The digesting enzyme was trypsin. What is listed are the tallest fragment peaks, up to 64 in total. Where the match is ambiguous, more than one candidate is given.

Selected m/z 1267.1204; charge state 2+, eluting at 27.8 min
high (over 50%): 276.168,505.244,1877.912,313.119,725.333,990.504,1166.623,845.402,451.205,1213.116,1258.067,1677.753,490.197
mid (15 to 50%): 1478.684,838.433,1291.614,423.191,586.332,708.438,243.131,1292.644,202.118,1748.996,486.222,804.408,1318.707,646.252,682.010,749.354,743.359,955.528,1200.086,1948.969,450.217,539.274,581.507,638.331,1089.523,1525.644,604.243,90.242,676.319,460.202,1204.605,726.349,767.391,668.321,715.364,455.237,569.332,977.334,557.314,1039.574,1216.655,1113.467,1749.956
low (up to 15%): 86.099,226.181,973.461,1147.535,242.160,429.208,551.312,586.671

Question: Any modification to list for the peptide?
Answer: No.

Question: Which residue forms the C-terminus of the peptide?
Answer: That is arginine (R).

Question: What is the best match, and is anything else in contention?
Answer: NGVSGAVASLVTGESDVGESLVNDTR (prob. 0.99)

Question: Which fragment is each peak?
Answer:
- immonium L/I, 86.099
- y2, 276.168
- b6, 486.222
- y4, 505.244
- b8-H2O, 638.331
- b9-H2O, 725.333
- b9-NH3, 726.349
- b9, 743.359
- y7, 804.408
- b10-H2O, 838.433
- b11, 955.528
- y9-NH3, 973.461
- y9, 990.504
- b12-NH3, 1039.574
- y10, 1089.523
- y11, 1204.605
- y12, 1291.614
- y16, 1677.753
- y18, 1877.912
- y19, 1948.969

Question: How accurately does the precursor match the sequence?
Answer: m/z (calc) = 1267.1225; error = -1.6 ppm.